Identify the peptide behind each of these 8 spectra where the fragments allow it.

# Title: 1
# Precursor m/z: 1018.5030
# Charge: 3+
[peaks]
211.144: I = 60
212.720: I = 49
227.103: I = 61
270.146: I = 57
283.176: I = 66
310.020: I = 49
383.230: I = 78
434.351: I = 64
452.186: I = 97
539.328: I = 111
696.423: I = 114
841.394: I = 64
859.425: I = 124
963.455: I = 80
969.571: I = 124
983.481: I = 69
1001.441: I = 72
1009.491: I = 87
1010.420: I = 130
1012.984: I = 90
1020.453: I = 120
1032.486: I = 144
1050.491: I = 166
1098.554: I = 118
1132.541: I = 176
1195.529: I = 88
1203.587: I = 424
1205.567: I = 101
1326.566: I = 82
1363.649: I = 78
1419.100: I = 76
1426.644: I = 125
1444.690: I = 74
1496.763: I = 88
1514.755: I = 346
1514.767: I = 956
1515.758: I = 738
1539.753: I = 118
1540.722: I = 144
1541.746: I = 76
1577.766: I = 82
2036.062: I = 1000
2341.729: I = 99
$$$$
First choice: ADHQPLTEASYVNIPTIALC(+57.02)NTD(+57.02)SPLR (prob. 0.35); or none of these (prob. 0.65)
Measured neutral mass: 3052.487 Da
Fragment ions: 383.230 is PTIA internal, 452.186 is b4, 859.425 is y7, 963.455 is b9, 1001.441 is y8-H2O, 1032.486 is b10-H2O, 1050.491 is b10, 1132.541 is y9, 1195.529 is b11-H2O, 1203.587 is y10, 1205.567 is b22++, 1426.644 is b13, 1496.763 is y13-H2O, 1514.767 is y13, 1515.758 is y13 13C, 1539.753 is b14

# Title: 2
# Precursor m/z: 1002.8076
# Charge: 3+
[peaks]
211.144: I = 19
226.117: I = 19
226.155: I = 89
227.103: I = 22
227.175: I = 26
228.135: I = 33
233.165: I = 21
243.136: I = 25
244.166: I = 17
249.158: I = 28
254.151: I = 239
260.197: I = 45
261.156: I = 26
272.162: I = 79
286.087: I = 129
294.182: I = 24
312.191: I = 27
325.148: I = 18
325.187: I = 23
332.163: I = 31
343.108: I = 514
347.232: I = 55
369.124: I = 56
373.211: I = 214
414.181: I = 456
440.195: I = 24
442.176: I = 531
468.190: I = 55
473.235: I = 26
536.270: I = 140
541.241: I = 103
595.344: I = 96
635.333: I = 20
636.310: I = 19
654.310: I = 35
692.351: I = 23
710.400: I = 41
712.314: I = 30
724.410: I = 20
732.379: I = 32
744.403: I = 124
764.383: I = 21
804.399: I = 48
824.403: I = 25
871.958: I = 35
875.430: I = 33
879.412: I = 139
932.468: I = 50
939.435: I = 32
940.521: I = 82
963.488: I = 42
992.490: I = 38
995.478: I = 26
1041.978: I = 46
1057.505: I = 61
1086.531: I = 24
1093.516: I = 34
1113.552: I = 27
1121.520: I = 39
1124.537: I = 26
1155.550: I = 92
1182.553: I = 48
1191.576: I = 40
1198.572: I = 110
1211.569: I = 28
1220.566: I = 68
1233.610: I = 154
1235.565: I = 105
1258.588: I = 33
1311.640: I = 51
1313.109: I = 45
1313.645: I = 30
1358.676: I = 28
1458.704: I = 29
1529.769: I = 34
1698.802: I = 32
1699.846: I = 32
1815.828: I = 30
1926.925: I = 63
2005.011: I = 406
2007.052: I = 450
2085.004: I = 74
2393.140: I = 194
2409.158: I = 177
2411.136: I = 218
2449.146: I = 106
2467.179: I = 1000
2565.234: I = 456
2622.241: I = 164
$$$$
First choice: C(+39.99)AAGVVGPAEADIDFDIIRNDNDTFTVK (prob. 0.40); or none of these (prob. 0.60)
Measured neutral mass: 3005.401 Da
Fragment ions: 226.117 is GPA internal, 228.135 is AGV internal, 254.151 is VGP internal, 286.087 is b3, 325.187 is VGPA internal, 343.108 is b4, 347.232 is y3, 414.181 is a5, 442.176 is b5, 541.241 is b6, 595.344 is y5, 692.351 is y6-H2O, 824.403 is y7, 939.435 is y8, 963.488 is y16++, 1191.576 is y10-H2O, 1233.610 is y22++, 2409.158 is y21, 2449.146 is y22-NH3, 2565.234 is y23

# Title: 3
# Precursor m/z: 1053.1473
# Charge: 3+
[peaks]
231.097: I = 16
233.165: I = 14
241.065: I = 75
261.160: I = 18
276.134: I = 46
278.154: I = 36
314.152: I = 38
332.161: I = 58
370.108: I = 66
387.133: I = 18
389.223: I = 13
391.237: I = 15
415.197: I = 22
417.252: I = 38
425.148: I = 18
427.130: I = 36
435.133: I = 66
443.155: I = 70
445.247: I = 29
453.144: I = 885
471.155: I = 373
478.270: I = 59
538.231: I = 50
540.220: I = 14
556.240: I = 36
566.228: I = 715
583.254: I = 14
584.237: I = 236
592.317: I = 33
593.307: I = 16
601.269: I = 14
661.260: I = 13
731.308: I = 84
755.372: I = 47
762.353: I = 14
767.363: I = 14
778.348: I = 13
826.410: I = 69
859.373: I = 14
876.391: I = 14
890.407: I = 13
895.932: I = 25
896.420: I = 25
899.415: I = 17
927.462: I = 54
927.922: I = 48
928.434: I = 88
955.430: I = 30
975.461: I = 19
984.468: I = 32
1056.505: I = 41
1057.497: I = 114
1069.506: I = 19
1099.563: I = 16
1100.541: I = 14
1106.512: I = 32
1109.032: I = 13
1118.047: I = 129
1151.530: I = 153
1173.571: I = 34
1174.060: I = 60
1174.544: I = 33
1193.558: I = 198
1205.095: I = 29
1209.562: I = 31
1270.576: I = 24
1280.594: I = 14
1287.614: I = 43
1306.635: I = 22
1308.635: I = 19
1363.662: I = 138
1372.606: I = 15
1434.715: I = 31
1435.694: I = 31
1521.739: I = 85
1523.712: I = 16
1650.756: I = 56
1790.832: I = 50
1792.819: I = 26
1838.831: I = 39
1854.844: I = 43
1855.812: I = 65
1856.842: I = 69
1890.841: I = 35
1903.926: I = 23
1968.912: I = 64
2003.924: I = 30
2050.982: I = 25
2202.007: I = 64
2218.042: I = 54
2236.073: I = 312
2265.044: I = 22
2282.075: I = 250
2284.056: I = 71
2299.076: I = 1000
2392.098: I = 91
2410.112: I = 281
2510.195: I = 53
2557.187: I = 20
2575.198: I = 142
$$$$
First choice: C(+39.99)PETLFQPSFIGM(+15.99)ESAGIHETAYNSIMK (prob. 0.75); or none of these (prob. 0.25)
Measured neutral mass: 3156.420 Da
Fragment ions: 231.097 is ET internal, 233.165 is LF-CO internal, 241.065 is b2, 261.160 is LF internal, 276.134 is FQ internal, 278.154 is y2, 314.152 is PSF-H2O internal, 332.161 is PSF internal, 370.108 is b3, 391.237 is y3, 445.247 is PSFI internal, 453.144 is b4-H2O, 471.155 is b4, 478.270 is y4, 566.228 is b5-H2O, 584.237 is b5, 592.317 is y5, 731.308 is b6, 755.372 is y6, 826.410 is y7, 859.373 is b7, 890.407 is y16-H2O++, 899.415 is y16++, 927.462 is y8, 927.922 is y17++, 975.461 is y18-H2O++, 984.468 is y18++, 1056.505 is y9, 1193.558 is y10, 1287.614 is y23++, 1306.635 is y11, 1363.662 is y12, 1434.715 is y13, 1521.739 is y14, 1650.756 is y15, 1790.832 is y17-CH4SO, 1854.844 is y17, 1903.926 is y18-CH4SO, 2050.982 is y19-CH4SO, 2202.007 is y20, 2282.075 is y21-NH3, 2299.076 is y21, 2410.112 is y22-NH3, 2510.195 is y23-CH4SO, 2557.187 is y23-NH3

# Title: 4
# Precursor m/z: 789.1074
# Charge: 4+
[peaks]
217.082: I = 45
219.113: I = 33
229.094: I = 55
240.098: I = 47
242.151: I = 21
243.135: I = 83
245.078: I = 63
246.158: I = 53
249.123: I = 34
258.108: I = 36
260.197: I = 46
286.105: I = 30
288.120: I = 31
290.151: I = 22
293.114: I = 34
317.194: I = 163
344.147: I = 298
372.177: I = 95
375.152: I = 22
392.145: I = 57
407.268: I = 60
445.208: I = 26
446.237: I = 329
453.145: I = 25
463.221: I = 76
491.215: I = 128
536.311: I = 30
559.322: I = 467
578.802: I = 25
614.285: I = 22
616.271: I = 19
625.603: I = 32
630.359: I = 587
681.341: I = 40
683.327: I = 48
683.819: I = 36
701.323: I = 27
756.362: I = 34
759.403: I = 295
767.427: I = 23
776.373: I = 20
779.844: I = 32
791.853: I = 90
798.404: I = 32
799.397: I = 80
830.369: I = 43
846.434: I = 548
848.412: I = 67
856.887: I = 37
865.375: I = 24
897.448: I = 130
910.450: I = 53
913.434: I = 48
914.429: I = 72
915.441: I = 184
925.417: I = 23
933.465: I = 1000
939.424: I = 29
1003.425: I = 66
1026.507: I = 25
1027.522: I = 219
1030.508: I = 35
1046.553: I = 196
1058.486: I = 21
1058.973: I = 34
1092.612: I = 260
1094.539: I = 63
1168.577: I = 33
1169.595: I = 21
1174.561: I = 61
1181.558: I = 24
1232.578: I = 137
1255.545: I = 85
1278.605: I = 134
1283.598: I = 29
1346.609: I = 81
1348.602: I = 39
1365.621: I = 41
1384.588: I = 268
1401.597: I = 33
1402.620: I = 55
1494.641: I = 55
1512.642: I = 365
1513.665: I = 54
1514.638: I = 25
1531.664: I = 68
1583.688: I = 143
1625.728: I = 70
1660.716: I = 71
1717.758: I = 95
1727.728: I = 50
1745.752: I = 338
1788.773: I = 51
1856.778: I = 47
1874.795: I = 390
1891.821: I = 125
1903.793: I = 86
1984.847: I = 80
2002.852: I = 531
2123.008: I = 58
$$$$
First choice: VDEFPLC(+57.02)AH(+57.02)MVSDEYEQLSSEALEAAR (prob. 0.35); or VDEFPLC(+57.02)AHM(+57.02)VSDEYEQLSSEALEAAR (prob. 0.20); or VDEFPLC(+57.02)AHMVSD(+57.02)EYEQLSSEALEAAR (prob. 0.10); or none of these (prob. 0.35)
The doubt is over which residue is modified.
Measured neutral mass: 3152.400 Da
Fragment ions for the first candidate: 217.082 is SE internal, 240.098 is EQ-H2O internal, 242.151 is QL internal, 243.135 is LE internal, 245.078 is DE internal, 246.158 is y2, 258.108 is EQ internal, 288.120 is SEA internal, 293.114 is EY internal, 317.194 is y3, 344.147 is b3, 375.152 is SSEA internal, 392.145 is DEF internal, 446.237 is y4, 463.221 is a4, 491.215 is b4, 559.322 is y5, 578.802 is y11-H2O++, 630.359 is y6, 759.403 is y7, 779.844 is b13++, 846.434 is y8, 933.465 is y9, 1046.553 is y10

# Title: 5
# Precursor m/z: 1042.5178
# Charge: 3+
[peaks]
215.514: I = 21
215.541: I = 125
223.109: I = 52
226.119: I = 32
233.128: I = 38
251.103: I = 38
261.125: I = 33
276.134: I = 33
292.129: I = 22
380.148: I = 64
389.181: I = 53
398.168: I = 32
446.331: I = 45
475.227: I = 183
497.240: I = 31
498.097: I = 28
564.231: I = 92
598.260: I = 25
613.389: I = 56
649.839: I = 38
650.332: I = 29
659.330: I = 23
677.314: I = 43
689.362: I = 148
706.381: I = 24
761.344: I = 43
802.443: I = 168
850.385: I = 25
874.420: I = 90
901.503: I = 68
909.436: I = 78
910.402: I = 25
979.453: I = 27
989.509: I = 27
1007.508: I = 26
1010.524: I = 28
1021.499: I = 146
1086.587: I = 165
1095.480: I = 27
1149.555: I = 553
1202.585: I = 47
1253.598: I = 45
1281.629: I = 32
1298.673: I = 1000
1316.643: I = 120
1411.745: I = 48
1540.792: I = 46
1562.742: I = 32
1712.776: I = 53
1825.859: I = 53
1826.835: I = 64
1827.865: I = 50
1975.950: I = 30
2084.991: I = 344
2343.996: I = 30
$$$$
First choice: NEMATAASSSSLGKSYELPDGQVITIGNER (prob. 0.90)
Formula: C130H213N37O50S
Calculated mass: 3124.4983 Da
Precursor mass error: +10.6 ppm
Explained intensity: 46%
Bonds covered: 8 of 29
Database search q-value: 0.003
From protein: Actin alpha 1, skeletal muscle b (acta1b, Q4KMI7)
Protein's organism: Danio rerio
Measured neutral mass: 3124.532 Da
Fragment ions: 223.109 is SY-CO internal, 251.103 is SY internal, 380.148 is SYE internal, 398.168 is PDGQ internal, 475.227 is y4, 497.240 is PDGQV internal, 649.839 is y12++, 689.362 is y6, 706.381 is y13++, 802.443 is y7, 901.503 is y8, 1086.587 is y10, 1281.629 is y12-NH3, 1298.673 is y12, 1411.745 is y13, 1540.792 is y14, 1827.865 is b18

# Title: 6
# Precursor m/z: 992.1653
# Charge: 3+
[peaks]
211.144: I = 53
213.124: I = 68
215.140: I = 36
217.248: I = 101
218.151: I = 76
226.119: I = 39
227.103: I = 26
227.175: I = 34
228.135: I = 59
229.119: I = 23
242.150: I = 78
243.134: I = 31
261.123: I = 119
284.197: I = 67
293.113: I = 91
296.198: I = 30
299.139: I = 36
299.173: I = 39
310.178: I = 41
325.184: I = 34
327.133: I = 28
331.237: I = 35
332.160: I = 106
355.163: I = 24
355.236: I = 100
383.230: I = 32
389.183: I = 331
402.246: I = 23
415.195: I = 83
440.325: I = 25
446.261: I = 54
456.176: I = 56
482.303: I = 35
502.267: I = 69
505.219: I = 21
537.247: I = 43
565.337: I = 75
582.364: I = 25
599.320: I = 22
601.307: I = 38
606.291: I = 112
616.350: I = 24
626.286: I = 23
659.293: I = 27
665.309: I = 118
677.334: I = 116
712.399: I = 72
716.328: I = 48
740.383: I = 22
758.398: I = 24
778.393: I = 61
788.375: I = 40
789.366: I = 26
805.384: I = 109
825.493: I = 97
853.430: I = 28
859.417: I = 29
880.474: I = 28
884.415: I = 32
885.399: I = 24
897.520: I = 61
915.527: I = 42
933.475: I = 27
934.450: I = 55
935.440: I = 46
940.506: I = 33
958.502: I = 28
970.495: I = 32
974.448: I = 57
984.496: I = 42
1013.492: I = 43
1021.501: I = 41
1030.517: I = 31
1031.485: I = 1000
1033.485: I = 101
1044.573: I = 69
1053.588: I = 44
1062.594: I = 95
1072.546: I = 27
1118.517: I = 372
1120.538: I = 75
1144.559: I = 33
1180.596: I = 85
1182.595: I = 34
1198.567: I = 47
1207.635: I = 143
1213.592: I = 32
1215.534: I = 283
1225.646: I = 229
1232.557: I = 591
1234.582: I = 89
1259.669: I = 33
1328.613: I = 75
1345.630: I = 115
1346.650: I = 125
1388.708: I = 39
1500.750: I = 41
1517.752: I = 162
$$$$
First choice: LGLALNFSVFYYEILNSPENAC(+57.02)QLAK (prob. 0.70); or none of these (prob. 0.30)
Measured neutral mass: 2973.474 Da
Fragment ions: 218.151 is y2, 284.197 is b3, 331.237 is y3, 355.236 is b4, 565.337 is b6-NH3, 582.364 is b6, 712.399 is b7-NH3, 897.520 is b9-H2O, 915.527 is b9, 1013.492 is y9-NH3, 1021.501 is y17-H2O++, 1030.517 is y9, 1044.573 is b10-H2O, 1062.594 is b10, 1207.635 is b11-H2O, 1225.646 is b11, 1388.708 is b12, 1500.750 is b13-NH3, 1517.752 is b13

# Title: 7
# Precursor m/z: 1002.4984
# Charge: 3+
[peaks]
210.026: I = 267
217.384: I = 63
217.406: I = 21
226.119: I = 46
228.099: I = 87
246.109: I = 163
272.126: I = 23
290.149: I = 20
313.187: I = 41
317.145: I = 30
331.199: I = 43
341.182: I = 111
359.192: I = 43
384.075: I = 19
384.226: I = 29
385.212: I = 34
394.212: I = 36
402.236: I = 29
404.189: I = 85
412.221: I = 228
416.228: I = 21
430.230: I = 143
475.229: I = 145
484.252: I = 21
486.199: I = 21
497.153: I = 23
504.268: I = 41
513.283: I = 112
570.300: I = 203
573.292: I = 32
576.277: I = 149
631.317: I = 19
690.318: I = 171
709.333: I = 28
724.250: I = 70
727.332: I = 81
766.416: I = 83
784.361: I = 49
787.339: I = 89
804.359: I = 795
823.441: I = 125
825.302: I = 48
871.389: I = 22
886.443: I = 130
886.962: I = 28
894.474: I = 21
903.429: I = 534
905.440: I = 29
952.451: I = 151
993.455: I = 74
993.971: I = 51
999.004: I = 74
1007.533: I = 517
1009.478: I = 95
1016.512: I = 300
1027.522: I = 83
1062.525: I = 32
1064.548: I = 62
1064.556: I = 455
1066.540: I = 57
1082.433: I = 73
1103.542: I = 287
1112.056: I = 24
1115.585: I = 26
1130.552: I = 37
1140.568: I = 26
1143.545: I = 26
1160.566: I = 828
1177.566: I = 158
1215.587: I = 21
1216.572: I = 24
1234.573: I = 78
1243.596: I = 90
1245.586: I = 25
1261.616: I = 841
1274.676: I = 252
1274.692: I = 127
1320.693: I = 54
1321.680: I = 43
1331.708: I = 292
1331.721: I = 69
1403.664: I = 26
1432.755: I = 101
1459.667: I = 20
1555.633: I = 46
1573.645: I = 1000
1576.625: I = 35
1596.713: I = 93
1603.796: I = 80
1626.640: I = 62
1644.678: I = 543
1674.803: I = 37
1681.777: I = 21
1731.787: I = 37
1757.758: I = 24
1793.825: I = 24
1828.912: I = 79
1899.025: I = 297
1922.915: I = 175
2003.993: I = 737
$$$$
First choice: GP(+15.99)AGGKGDAGPAGPAGPAGNTGPLGPSGPVGPP(+15.99)GAR (prob. 0.35); or none of these (prob. 0.65)
Measured neutral mass: 3004.473 Da
Fragment ions: 226.119 is AGP internal, 341.182 is SGPV internal, 394.212 is PAGPA internal, 412.221 is y9++, 416.228 is y4, 484.252 is b6, 504.268 is y11++, 513.283 is y5, 570.300 is y6, 709.333 is b9-H2O, 727.332 is b9, 766.416 is y8, 784.361 is b10, 823.441 is y9, 886.443 is y20++, 952.451 is b12, 999.004 is y23++, 1007.533 is y11, 1009.478 is b13, 1027.522 is y24++, 1064.548 is y12, 1160.566 is b29-NH3++, 1177.566 is b15, 1216.572 is b16-H2O, 1234.573 is b16, 1261.616 is y30++, 1274.692 is y14, 1331.708 is y15, 1432.755 is y16, 1459.667 is b19, 1603.796 is y18, 1674.803 is b21, 1731.787 is b22, 1828.912 is y21

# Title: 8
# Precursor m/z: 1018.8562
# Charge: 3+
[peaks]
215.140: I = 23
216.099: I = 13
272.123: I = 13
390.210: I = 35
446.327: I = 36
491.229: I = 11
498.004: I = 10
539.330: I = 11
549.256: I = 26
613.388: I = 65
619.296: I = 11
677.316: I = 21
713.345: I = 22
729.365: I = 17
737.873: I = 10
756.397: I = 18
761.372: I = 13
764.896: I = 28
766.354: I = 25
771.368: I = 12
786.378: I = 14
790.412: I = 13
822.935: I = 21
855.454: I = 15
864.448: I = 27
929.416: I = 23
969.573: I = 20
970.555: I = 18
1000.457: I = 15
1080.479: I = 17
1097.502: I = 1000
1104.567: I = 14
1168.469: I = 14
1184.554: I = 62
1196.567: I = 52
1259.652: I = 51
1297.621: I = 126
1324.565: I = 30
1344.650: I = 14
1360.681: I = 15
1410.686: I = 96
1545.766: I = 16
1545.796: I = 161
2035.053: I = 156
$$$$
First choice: EIAEAYLGQK(+57.02)VTNAVITVPAYFNDSQR (prob. 0.65); or none of these (prob. 0.35)
Measured neutral mass: 3053.547 Da
Fragment ions: 215.140 is a2, 216.099 is TN internal, 272.123 is AEA internal, 390.210 is y3, 549.256 is y9++, 677.316 is b6, 729.365 is b13-NH3++, 737.873 is b13++, 764.896 is b14-NH3++, 766.354 is y6, 790.412 is b7, 822.935 is b15++, 929.416 is y7, 1000.457 is y8, 1080.479 is y9-NH3, 1097.502 is y9, 1104.567 is y19++, 1196.567 is y10, 1259.652 is b11, 1297.621 is y11, 1410.686 is y12, 1545.796 is b14

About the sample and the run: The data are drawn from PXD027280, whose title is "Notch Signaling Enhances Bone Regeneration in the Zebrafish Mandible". Species: Danio rerio. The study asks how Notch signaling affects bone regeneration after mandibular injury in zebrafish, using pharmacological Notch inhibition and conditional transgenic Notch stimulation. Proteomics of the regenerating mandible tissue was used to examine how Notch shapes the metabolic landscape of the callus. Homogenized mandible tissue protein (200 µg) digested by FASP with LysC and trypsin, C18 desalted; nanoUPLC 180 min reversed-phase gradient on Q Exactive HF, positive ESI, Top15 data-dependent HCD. Peptides were produced with trypsin as the protease. Instrument used: Q Exactive HF. Fragments with a clear isotope pattern were recalculated as singly charged ions.